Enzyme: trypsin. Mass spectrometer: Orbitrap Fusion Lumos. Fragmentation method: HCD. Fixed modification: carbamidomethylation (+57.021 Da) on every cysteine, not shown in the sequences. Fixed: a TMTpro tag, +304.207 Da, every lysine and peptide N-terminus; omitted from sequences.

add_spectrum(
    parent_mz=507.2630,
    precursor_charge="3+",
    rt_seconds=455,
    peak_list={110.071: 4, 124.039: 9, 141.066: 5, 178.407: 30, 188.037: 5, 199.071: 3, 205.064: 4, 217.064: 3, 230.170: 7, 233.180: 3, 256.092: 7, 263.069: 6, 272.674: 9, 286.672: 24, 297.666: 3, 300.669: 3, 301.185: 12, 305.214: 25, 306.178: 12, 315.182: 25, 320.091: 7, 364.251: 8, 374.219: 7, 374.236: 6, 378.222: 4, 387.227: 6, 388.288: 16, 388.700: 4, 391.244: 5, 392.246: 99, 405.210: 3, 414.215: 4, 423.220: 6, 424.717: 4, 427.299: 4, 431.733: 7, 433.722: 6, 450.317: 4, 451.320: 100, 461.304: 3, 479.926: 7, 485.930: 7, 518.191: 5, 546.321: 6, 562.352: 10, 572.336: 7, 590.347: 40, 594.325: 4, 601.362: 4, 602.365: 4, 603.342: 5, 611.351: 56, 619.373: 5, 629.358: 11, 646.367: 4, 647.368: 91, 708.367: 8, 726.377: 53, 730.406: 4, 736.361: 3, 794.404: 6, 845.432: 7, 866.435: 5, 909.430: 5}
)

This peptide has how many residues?
Residues: 8.

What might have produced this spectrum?
SPTGM[+15.9949]DCK (confidence 0.99)

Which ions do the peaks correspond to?
451.320 -> y1+; 392.246 -> b1+; 647.368 -> b4+; 611.351 -> y2+; 726.377 -> y3+; 590.347 -> b3+; 305.214 -> tag ion; 306.178 -> y2++; 629.358 -> b4-H2O+; 562.352 -> a3+; 364.251 -> a1+; 708.367 -> y3-H2O+; 572.336 -> b3-H2O+; 845.432 -> b6-CH4SO+; 485.930 -> precursor-CH4SO+++; 320.091 -> internal GM[+15.9949]D; 794.404 -> b5+; 263.069 -> internal M[+15.9949]D; 909.430 -> b6+; 866.435 -> y5-CH4SO+; 619.373 -> a4+; 518.191 -> internal PTGM[+15.9949]D; 730.406 -> b5-CH4SO+; 205.064 -> internal GM[+15.9949]; 594.325 -> y2-NH3+; 461.304 -> a2+; 297.666 -> y2-NH3++

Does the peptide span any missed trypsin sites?
None were missed.

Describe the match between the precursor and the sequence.
The calculated m/z is 507.2629, so the error is +0.3 ppm.

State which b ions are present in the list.
b1, b3, b4, b5 and b6.